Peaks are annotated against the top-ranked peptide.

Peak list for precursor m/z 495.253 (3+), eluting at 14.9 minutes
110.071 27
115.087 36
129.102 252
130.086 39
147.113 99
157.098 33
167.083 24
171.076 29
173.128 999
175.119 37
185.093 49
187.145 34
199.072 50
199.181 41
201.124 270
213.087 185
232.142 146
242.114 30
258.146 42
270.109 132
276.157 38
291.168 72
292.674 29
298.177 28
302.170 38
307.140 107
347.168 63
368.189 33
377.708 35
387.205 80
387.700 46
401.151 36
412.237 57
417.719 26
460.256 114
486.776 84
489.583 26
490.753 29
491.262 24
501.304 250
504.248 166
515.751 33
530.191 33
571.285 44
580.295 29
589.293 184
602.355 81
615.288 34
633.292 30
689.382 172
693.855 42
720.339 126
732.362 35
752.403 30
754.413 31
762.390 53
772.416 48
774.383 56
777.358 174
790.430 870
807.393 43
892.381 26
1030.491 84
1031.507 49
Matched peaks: {"y1-H2O": 129.102, "y1-NH3": 130.086, "y1": 147.113, "a2": 185.093, "b2": 213.087, "y2-H2O": 258.146, "y2": 276.157, "a3": 298.177, "b7-NH3++": 368.189, "b8-NH3++": 417.719, "prec-NH3+++": 489.583, "b9++": 490.753, "y4": 504.248, "y9++": 515.751, "y10-NH3++": 571.285, "y5-H2O": 615.288, "y5": 633.292, "y12++": 693.855, "y6": 732.362, "b7": 752.403, "y9": 1030.491}
Best candidate: PDIKPSNVEPMEK (99%)
Formula: C64H106N16O22S
Share of listed intensity explained: 22%
Backbone bonds with an ion: 8 of 12
Taxon: Homo sapiens
Observed mass: 1482.737 Da
Specificity: one end was not made by the enzyme

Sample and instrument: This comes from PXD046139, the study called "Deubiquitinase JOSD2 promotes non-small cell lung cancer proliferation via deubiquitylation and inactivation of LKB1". Sample source (organism): Homo sapiens. Proteins were proteolysed with trypsin. Data were collected with HCD fragmentation on Q Exactive Plus.